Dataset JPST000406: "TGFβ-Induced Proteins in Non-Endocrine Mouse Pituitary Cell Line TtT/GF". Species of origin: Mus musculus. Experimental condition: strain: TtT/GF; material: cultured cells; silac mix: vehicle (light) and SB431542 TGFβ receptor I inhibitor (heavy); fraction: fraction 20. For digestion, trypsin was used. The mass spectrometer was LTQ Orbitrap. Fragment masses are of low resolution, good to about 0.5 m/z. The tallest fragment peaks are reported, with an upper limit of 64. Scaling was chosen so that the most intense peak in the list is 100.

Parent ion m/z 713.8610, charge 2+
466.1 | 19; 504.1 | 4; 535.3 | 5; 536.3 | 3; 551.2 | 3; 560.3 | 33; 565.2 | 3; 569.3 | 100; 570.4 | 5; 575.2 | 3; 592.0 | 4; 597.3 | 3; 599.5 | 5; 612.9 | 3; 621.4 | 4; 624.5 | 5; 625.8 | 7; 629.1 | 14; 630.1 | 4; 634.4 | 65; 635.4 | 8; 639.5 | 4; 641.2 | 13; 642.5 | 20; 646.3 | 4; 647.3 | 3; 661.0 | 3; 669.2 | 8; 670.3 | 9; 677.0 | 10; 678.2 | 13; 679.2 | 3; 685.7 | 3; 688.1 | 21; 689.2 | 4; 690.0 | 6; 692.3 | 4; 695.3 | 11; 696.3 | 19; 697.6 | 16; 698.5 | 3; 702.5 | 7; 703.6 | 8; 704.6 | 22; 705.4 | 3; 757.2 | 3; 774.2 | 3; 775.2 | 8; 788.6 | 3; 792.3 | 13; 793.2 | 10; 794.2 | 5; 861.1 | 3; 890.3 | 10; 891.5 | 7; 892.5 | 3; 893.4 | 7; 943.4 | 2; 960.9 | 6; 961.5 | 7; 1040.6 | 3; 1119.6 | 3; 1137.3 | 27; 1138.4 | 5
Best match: SAMPFTASPAPSTR[Label:13C(6)]
Estimated probability: 99%
Formula: C55[13C]6H97N17O20S
Theoretical neutral mass: 1425.7018 Da
Error: +4.0 ppm
Backbone bonds with an ion: 7 of 13
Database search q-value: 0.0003
Source protein: PDZ and LIM domain protein 1 (Pdlim1, O70400)
Protein's organism: Mus musculus
Order not shown by the fragments: A2-M3, P4-F5, A7-S8, P11-R14
Labelled peaks:
466.1 | 19 "y4"; 504.1 | 4 "?"; 535.3 | 5 "?"; 536.3 | 3 "?"; 551.2 | 3 "?"; 560.3 | 33 "y11-H2O²⁺"; 565.2 | 3 "?"; 569.3 | 100 "y11²⁺"; 570.4 | 5 "?"; 575.2 | 3 "?"; 592.0 | 4 "?"; 597.3 | 3 "?"; 599.5 | 5 "?"; 612.9 | 3 "?"; 621.4 | 4 "?"; 624.5 | 5 "?"; 625.8 | 7 "?"; 629.1 | 14 "?"; 630.1 | 4 "?"; 634.4 | 65 "y6"; 635.4 | 8 "?"; 639.5 | 4 "?"; 641.2 | 13 "?"; 642.5 | 20 "?"; 646.3 | 4 "?"; 647.3 | 3 "?"; 661.0 | 3 "?"; 669.2 | 8 "?"; 670.3 | 9 "y13²⁺"; 677.0 | 10 "?"; 678.2 | 13 "?"; 679.2 | 3 "?"; 685.7 | 3 "?"; 688.1 | 21 "b7-H2O"; 689.2 | 4 "b7-H2O+i"; 690.0 | 6 "?"; 692.3 | 4 "?"; 695.3 | 11 "?"; 696.3 | 19 "?"; 697.6 | 16 "?"; 698.5 | 3 "?"; 702.5 | 7 "?"; 703.6 | 8 "?"; 704.6 | 22 "p-H2O²⁺"; 705.4 | 3 "?"; 757.2 | 3 "?"; 774.2 | 3 "y8-H2O"; 775.2 | 8 "?"; 788.6 | 3 "?"; 792.3 | 13 "y8"; 793.2 | 10 "?"; 794.2 | 5 "?"; 861.1 | 3 "?"; 890.3 | 10 "b9"; 891.5 | 7 "b9+i"; 892.5 | 3 "?"; 893.4 | 7 "y9"; 943.4 | 2 "b10-H2O"; 960.9 | 6 "?"; 961.5 | 7 "b10"; 1040.6 | 3 "?"; 1119.6 | 3 "y11-H2O"; 1137.3 | 27 "y11"; 1138.4 | 5 "y11+i"